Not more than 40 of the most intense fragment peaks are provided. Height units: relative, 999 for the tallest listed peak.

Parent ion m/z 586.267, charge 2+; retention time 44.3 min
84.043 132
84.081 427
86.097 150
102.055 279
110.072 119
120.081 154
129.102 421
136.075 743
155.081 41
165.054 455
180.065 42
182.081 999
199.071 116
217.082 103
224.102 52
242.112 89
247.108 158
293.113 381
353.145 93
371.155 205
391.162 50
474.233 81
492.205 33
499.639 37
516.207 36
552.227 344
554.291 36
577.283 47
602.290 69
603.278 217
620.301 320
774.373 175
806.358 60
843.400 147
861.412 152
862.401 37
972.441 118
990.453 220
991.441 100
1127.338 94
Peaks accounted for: y1 +Y (182.081), y5 (552.227), b5 (620.301), b7 +PG (774.373), b8 +S (861.412), b9 +E (990.453), y2-H2O (293.113), b4-NH3 (474.233), b5-H2O (602.290), b5-NH3 (603.278), b8-H2O (843.400), b9-H2O (972.441), PG internal (155.081), SE-H2O internal (199.071), SE internal (217.082), PGS-H2O internal (224.102), PGS internal (242.112), EPGS internal (371.155), FNE internal (391.162), TFNE internal (492.205), immonium K-NH3 (84.081), immonium E (102.055), immonium F (120.081), immonium Y (136.075)
Top hit: KTFNEPGSEY
Match confidence: 90%
PTMs: none | Chemical formula: C52H74N12O19 | Theoretical neutral mass: 1170.5193 Da | Share of listed intensity explained: 73% | Backbone bonds with an ion: 4 of 9 | Organism: Homo sapiens | Observed mass: 1170.519 Da

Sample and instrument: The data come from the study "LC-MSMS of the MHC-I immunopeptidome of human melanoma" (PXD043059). The sample derives from Homo sapiens. Sample details: extract: MHC class I immunoprecipitated peptides. The peptides were measured without protease digestion. For these measurements the instrument was orbitrap.